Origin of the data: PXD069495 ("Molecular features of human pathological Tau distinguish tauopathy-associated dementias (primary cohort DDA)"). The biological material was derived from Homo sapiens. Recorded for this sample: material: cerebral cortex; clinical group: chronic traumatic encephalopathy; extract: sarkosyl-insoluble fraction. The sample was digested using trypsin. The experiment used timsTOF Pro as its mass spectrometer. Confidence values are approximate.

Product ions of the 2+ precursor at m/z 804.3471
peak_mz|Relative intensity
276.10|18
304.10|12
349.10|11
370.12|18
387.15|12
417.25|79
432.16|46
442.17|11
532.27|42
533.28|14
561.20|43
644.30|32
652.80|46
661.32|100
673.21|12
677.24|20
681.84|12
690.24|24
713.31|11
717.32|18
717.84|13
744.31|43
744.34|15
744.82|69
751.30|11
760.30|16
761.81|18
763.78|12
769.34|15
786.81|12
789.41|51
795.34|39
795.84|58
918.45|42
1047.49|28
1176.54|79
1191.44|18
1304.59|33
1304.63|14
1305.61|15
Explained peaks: y3 = 417.25, y4 = 532.27, y5 = 661.32, y6 = 789.41, y7 = 918.45, y8 = 1047.49, y9 = 1176.54, y10 = 1304.59, y10++ = 652.80, y11++ = 717.32, b2 = 304.10, b3 = 432.16, b4 = 561.20, b5 = 690.24, b9 = 1191.44, y5-NH3 = 644.30, b5-NH3 = 673.21, a2 = 276.10, p-H2O++ = 795.34, p-NH3++ = 795.84, internal EQE = 387.15
Top candidate: C(pam)EQEEEKEDLER
Confidence in the match: high
Mods: propionamide on C1
Precursor mass error: +1.0 ppm
Matched intensity: 70%
Cleavages seen: 9 of 11
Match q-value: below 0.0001
Organism: Homo sapiens
Stretches of unproven order: L10-R12